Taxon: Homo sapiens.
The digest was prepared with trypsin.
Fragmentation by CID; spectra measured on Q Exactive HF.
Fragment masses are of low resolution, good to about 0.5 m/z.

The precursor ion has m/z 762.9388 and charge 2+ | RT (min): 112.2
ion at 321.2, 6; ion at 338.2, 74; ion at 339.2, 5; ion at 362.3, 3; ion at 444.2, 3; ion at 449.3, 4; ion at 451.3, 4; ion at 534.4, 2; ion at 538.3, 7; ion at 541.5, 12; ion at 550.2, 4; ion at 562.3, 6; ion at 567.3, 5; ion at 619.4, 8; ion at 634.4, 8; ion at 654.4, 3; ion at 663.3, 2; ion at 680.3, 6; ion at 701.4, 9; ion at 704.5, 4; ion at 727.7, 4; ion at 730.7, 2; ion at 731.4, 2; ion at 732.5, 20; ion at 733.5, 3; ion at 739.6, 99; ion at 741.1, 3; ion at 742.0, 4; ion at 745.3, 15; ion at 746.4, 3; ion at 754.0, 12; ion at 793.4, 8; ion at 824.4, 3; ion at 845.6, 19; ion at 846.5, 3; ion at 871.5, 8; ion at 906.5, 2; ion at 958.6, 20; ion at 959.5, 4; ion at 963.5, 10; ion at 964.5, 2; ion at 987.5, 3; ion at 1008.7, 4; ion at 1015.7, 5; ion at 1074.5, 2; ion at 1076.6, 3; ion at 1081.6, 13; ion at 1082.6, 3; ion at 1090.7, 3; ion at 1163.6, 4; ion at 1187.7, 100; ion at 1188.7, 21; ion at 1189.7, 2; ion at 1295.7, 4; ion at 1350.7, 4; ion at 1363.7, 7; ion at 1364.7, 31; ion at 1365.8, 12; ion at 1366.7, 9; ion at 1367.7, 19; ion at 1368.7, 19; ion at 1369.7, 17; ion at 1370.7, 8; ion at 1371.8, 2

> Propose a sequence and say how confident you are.
[+304.2071]-GSLGILLGGDYR (99%)

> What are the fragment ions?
[(321.2, "y2-NH3"), (338.2, "y2"), (362.3, "b1"), (449.3, "b2"), (534.4, "a3"), (550.2, "y5-NH3"), (562.3, "b3"), (567.3, "y5"), (619.4, "b4"), (663.3, "y6-NH3"), (680.3, "y6"), (704.5, "a5"), (732.5, "b5"), (733.5, "b5 13C"), (754.0, "p-H2O^2+"), (793.4, "y7"), (845.6, "b6"), (846.5, "b6 13C"), (906.5, "y8"), (958.6, "b7"), (959.5, "b7 13C"), (963.5, "y9"), (964.5, "y9 13C"), (1015.7, "b8"), (1076.6, "y10"), (1163.6, "y11"), (1187.7, "b10"), (1188.7, "b10 13C"), (1350.7, "b11")]

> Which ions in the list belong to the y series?
y2, y5, y6, y7, y8, y9, y10 and y11.

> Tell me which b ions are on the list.
b1, b2, b3, b4, b5, b6, b7, b8, b10 and b11.

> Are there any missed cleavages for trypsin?
None present.